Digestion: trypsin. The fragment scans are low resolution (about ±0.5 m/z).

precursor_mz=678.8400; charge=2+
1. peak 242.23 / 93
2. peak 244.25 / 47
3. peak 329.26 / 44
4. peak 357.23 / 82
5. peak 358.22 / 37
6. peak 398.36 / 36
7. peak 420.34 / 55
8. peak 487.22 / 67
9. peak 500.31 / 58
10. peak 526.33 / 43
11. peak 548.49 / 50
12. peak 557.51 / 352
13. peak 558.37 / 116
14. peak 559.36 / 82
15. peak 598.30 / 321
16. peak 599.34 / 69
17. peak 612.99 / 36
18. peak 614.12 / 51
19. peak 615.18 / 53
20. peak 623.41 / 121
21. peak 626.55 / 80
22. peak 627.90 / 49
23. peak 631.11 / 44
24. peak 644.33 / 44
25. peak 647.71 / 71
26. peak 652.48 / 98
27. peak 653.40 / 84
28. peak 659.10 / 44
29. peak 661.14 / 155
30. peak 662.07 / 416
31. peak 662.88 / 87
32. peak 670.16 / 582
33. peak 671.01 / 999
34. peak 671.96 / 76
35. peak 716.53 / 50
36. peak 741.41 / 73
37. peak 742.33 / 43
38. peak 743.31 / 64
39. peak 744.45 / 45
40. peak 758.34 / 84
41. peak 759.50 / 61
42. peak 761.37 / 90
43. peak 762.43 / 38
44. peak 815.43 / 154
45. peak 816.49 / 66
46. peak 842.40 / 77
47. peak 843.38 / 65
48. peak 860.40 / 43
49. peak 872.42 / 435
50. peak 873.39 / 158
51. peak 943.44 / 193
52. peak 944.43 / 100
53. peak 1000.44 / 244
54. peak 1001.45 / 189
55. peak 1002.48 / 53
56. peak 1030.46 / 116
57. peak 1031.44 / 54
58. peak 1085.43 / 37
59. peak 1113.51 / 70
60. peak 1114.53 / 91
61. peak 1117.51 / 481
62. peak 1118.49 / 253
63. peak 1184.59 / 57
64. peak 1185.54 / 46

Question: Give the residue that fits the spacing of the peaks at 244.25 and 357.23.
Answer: The peaks are 112.98 apart, matching leucine or isoleucine (L/I) with residue mass 113.08.

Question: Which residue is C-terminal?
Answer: Lysine (K).

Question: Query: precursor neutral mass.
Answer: 1355.665 Da, calculated as (m/z − 1.00728) × 2.

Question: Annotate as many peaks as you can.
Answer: y4 at 420.34 | y7 +ALH at 741.41 | y8 +T at 842.40 | y9 +T at 943.44 | y10 +G at 1000.44 | y11 +L at 1113.51 | b2 +NE at 244.25 | b3 +L at 357.23 | b6-18 at 598.30 | a3 at 329.26 | a5 at 487.22 | y11^2+ or y5 at 557.51 | y7 M+1 at 742.33 | y9 M+1 at 944.43 | y10 M+1 at 1001.45

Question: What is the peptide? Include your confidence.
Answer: NELGTTALHDASK
ID confidence: 0.99
Not ruled out: -

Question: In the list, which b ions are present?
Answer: b2 and b3.

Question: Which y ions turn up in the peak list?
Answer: y4, y7, y8, y9, y10 and y11.

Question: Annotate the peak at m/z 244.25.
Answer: It is b2 at m/z 244.25: the first 2 residues (NE), charge 1+.